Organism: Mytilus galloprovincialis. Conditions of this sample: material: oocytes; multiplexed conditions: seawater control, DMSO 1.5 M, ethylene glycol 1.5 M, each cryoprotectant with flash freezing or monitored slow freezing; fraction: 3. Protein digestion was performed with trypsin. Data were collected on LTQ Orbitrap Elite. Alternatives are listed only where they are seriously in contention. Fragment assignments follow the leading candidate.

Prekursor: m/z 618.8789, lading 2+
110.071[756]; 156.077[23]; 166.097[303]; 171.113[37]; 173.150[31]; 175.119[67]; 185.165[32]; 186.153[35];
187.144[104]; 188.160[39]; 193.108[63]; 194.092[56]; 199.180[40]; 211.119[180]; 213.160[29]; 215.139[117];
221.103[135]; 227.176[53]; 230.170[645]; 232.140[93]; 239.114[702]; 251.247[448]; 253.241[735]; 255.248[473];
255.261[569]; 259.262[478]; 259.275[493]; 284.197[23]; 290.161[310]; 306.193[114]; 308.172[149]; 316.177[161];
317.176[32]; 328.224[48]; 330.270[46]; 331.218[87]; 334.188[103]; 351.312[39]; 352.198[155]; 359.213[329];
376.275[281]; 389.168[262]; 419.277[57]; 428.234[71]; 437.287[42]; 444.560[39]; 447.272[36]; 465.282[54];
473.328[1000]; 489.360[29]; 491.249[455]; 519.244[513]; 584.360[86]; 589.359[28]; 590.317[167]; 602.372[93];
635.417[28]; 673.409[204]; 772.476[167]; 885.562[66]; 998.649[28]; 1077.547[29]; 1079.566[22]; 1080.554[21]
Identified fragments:
376.275,y1
473.328,y2
602.372,y3
673.409,y4
772.476,y5
885.562,y6
998.649,y7
239.114,b2
352.198,b3
465.282,b4
584.360,y3-H2O
221.103,b2-H2O
334.188,b3-H2O
447.272,b4-H2O
211.119,a2
437.287,a4
284.197,int. IVA
328.224,int. TLI
110.071,imm. H
230.170,intact tag
Best hit: HTLIVAEPK(tmt)
Assignment confidence: 0.99
Modifications: a TMT 6/10/11-plex tag on K9
Molecular formula: C54[13C]4H98N13[15N]O15
Theoretical neutral mass: 1235.7441 Da
Precursor mass error: -0.7 ppm
Bond coverage: 7 of 8
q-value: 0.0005
Residues whose order the peaks leave open: H1-T2